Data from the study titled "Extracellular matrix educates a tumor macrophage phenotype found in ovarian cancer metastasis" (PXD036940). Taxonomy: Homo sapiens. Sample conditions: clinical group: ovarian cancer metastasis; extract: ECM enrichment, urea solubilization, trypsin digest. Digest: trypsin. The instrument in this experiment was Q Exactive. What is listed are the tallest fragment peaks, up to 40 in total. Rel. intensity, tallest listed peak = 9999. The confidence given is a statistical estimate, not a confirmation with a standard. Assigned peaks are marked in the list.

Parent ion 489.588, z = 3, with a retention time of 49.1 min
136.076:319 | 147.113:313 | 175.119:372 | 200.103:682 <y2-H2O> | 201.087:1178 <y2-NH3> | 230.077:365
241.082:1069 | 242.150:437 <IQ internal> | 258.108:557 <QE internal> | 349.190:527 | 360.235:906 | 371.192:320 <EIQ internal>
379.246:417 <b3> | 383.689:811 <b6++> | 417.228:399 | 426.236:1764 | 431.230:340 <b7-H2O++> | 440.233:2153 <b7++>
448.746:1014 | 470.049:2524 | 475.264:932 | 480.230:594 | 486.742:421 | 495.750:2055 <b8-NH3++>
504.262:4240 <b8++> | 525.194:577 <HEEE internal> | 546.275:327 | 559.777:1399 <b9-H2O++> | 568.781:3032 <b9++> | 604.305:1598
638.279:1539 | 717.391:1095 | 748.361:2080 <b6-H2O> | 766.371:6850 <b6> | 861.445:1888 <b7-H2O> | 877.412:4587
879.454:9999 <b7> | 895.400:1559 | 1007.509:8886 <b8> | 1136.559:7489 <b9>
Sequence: KLHEEEIQELQA
Reliability: leaning
Measured neutral mass: 1465.742 Da